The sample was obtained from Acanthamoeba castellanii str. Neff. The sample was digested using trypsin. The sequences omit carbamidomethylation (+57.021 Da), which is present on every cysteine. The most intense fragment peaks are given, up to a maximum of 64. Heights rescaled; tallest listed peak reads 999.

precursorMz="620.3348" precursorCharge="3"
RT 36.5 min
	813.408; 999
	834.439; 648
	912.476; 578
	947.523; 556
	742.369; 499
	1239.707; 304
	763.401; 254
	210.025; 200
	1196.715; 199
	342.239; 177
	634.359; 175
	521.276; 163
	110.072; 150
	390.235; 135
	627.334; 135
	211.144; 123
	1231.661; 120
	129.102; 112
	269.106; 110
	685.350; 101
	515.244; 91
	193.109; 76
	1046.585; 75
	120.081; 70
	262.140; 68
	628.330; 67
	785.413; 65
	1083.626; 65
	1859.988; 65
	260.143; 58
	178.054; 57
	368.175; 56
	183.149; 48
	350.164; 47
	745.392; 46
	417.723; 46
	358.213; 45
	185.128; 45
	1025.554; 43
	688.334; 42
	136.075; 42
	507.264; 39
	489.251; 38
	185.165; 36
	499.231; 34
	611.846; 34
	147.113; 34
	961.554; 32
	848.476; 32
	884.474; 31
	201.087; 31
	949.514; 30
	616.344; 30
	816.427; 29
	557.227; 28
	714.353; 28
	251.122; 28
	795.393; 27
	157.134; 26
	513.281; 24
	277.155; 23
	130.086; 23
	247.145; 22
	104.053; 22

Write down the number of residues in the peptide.
It has 17 residues.

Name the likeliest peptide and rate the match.
HMVFLGGAVLAEIMKDK (near certain, 99%)

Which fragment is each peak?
{"147.113": "y1", "262.140": "y2", "390.235": "y3", "521.276": "y4", "634.359": "y5", "763.401": "y6", "834.439": "y7", "417.723": "y7^2+", "947.523": "y8", "1046.585": "y9", "1231.661": "y12", "616.344": "y12^2+", "269.106": "b2", "368.175": "b3", "515.244": "b4", "628.330": "b5", "685.350": "b6", "742.369": "b7", "813.408": "b8", "912.476": "b9", "1025.554": "b10", "513.281": "b10^2+", "129.102": "y1-H2O", "130.086": "y1-NH3", "745.392": "y6-H2O", "816.427": "y7-H2O", "350.164": "b3-H2O", "795.393": "b8-H2O", "785.413": "a8", "157.134": "internal LA-CO", "185.128": "internal LA", "201.087": "internal AE", "247.145": "internal VF", "260.143": "internal MK", "104.053": "immonium M", "110.072": "immonium H", "120.081": "immonium F"}

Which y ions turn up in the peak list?
y1, y2, y3, y4, y5, y6, y7, y8, y9 and y12.

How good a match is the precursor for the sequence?
Error -1.0 ppm vs. calculated m/z 620.3354.

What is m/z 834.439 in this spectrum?
That's y7 at m/z 834.439, in other words the last 7 residues (AEIMKDK), charge 1+.